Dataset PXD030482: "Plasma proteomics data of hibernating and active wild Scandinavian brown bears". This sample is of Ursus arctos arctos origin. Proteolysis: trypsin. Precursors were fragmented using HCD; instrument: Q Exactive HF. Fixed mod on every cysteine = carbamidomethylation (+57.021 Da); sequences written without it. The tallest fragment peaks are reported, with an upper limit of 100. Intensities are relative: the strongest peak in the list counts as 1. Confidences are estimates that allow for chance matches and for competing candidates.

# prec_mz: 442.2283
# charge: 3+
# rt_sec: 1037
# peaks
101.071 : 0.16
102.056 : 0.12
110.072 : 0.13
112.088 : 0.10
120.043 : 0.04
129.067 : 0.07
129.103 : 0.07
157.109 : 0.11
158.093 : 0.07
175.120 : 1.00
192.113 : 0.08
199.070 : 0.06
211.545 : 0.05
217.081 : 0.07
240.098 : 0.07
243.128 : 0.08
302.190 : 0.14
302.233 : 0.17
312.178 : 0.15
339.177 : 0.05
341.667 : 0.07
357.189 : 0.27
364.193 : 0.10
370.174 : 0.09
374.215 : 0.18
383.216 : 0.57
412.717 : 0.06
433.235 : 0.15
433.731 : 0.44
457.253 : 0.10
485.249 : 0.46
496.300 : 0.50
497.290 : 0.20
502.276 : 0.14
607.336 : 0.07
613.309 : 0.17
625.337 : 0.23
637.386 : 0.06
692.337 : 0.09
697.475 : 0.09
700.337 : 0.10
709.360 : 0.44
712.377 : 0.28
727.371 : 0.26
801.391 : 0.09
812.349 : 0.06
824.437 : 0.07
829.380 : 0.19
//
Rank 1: REAQQSEIAHR
Confidence in the match: 0.99
Modifications: none; Chemical formula: C53H89N21O19; Explained intensity: 64%; Bond coverage: 8 of 10; Measured neutral mass: 1323.663 Da; Order not fixed by the main ion series: R1-A3
Peak labels:
101.071,imm. Q
102.056,imm. E
110.072,imm. H
112.088,imm. R-NH3
157.109,y1-H2O
158.093,y1-NH3
175.120,y1
192.113,y3^2
199.070,SE-H2O internal
217.081,SE internal
243.128,b4^2
312.178,y2
339.177,b3-H2O
341.667,b6-H2O^2
357.189,b3
383.216,y3
457.253,a4
485.249,b4
496.300,y4
607.336,y5-H2O
613.309,b5
625.337,y5
700.337,b6
712.377,y6
801.391,a7
812.349,b7-NH3
829.380,b7